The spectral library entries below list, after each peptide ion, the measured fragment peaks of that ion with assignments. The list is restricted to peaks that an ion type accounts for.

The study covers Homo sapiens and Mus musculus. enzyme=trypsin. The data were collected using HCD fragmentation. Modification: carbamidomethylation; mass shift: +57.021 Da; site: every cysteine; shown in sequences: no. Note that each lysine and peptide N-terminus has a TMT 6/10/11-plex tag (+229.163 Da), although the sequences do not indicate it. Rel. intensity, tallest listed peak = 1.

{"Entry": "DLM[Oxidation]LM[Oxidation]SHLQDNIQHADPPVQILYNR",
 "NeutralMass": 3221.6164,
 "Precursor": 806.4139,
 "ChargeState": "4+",
 "mz_values": [110.071,175.118,230.170,324.130,345.199,458.282,545.268,550.317,565.310,678.392,718.407,723.349,780.376,836.922,905.515,985.560,1002.576,1082.597,1099.627,1214.663],
 "intensity_values": [0.377,0.084,0.304,0.146,0.055,0.056,0.059,0.302,0.055,0.086,0.051,0.050,0.149,0.106,0.065,0.101,0.311,0.075,1.000,0.077],
 "ion": ["imm. H","y1","cleaved tag","HAD internal","b1","b2","b7²⁺","y9²⁺","y4","y5","b4","b10²⁺","b11²⁺","b12²⁺","y7","y8-NH3","y8","y9-NH3","y9","y10"]}
Confidence in the match: very high

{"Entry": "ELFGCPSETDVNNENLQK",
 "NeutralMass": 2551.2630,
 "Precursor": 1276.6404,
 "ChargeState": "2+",
 "mz_values": [230.170,331.217,359.212,376.274,444.301,472.296,487.304,504.333,591.372,617.422,619.364,676.386,731.462,808.419,836.420,1088.577,1365.613],
 "intensity_values": [1.000,0.296,0.788,0.427,0.176,0.570,0.089,0.292,0.134,0.171,0.237,0.184,0.130,0.450,0.337,0.139,0.167],
 "ion": ["cleaved tag","a1","b1","y1","a2","b2","y2-NH3","y2","a3","y3","b3","b4","y4","a5","b5","y7","b10"]}
Confidence in the match: very high